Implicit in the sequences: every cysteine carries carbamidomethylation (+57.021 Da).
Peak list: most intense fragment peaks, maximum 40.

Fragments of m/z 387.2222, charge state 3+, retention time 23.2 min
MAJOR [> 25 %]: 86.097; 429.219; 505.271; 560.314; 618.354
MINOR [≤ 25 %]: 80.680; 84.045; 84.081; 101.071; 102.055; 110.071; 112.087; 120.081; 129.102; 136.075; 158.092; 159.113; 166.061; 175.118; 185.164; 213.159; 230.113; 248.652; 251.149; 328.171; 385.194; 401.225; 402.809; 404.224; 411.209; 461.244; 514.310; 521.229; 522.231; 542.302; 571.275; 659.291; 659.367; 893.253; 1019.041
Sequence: RGNTIITQTR [99%]
Modifications: none
Chemical formula: C47H86N18O16
Calculated monoisotopic mass: 1158.6469 Da
Error: -1.8 ppm
Backbone bonds with an ion: 6 of 9
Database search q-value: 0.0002
Protein match: DnaJ homolog subfamily B member 9 (G4VEK3)
Residues the ladder does not order: R1-N3, Q8-T9
Peak annotations: 175.118 = y1, 404.224 = y3, 505.271 = y4, 618.354 = y5, 328.171 = b3, 429.219 = b4, 542.302 = b5, 158.092 = y1-NH3, 411.209 = b4-H2O, 401.225 = a4, 514.310 = a5, 230.113 = internal TQ, 84.045 = imm Q-NH3, 86.097 = imm L/I, 101.071 = imm Q, 112.087 = imm R-NH3

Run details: Derived from Schistosoma mansoni. Sample details: material: esophageal fragment of adult worm; time: adult, 45 days after mouse infection. Digestion protease: trypsin. Spectra were acquired on Q Exactive HF.